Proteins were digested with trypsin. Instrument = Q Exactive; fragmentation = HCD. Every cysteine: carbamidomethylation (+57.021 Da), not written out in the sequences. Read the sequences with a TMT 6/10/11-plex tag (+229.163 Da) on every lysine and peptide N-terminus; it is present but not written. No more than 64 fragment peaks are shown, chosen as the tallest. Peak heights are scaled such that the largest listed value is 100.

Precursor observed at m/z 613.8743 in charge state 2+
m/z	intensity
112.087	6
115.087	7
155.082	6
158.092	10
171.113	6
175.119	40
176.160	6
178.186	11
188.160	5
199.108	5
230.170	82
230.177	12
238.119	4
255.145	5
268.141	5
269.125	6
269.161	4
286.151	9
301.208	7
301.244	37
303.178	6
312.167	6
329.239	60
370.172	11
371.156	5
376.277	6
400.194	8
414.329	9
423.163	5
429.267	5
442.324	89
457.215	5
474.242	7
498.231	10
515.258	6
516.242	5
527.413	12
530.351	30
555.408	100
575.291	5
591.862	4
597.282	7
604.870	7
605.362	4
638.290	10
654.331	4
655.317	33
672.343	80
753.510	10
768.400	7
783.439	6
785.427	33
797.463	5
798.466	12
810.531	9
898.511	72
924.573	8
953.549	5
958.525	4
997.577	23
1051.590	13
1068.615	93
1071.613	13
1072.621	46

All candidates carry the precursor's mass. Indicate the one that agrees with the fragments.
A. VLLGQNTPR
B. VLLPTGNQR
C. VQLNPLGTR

(B)

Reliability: 99%
Marked peaks:
- y1, 175.119
- y2, 303.178
- y4, 474.242
- y5, 575.291
- y6, 672.343
- y7, 785.427
- y8, 898.511
- b1, 329.239
- b2, 442.324
- b3, 555.408
- b5, 753.510
- b6, 810.531
- b7, 924.573
- y1-NH3, 158.092
- y2-NH3, 286.151
- y3-NH3, 400.194
- y4-NH3, 457.215
- y6-H2O, 654.331
- y6-NH3, 655.317
- y7-NH3, 768.400
- a1, 301.244
- a2, 414.329
- a3, 527.413
- precursor-H2O++, 604.870
- precursor-NH3++, 605.362
- int(PT-CO), 171.113
- int(PT), 199.108
- int(PTGN), 370.172
- int(PTGNQ), 498.231
- Imm-R-NH3, 112.087
- cleaved tag, 230.170